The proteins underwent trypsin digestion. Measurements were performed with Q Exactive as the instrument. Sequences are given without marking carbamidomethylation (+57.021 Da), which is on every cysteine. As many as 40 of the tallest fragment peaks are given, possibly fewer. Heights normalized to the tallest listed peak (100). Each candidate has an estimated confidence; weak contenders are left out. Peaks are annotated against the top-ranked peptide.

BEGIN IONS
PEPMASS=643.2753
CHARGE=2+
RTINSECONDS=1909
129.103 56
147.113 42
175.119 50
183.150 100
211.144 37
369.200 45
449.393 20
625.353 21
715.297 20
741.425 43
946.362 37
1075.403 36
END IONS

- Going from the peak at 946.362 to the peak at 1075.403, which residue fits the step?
  The gap amounts to 129.041; the matching residue is glutamate (E) at residue mass 129.043.

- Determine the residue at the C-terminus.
  Arginine, R.

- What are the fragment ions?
  175.119 is y_1, 183.150 is a_2, 211.144 is b_2, 369.200 is y_3, 715.297 is y_6, 946.362 is y_8, 1075.403 is y_9

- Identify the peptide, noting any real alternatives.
  PLEACCADGHR (0.99)

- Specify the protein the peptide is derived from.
  Fibulin-1 (FBLN1, A0A3Q2GXX5), residues 31 to 41.

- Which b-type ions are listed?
  b2.

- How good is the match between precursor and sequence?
  Computed m/z 643.2742, giving +1.6 ppm error.

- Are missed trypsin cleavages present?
  None present.